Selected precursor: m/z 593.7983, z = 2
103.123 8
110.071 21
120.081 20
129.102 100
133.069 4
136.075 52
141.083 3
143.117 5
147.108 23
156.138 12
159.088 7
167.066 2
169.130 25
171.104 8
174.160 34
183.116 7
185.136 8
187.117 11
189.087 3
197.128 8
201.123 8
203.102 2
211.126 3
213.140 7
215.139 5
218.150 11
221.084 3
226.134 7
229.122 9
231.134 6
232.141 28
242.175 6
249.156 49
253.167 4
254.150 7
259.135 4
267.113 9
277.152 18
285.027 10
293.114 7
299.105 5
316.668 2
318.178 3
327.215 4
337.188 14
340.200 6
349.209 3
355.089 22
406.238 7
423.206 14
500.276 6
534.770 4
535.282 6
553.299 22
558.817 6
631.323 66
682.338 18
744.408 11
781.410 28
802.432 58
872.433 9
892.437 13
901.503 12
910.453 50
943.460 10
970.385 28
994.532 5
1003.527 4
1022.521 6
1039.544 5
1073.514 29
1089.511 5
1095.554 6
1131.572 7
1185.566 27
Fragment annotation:
349.209 → y3 +TTK
553.299 → y5 +FG
682.338 → y6 +E
781.410 → y7 +V
910.453 → y8 +E
1073.514 → y9 +Y
277.152 → b2 +IY
129.102 → y1-H2O
231.134 → y2-NH3
535.282 → y5-H2O
892.437 → y8-H2O
249.156 → a2
120.081 → imm F
136.075 → imm Y
Rank 1: IYEVEFGTTK
Probability correct: 90%
Calculated monoisotopic mass: 1185.5918 Da | Intensity explained: 38% | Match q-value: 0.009 | Measured neutral mass: 1185.582 Da | Order not fixed by the main ion series: F6-G7, T8-K10

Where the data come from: Digested with trypsin.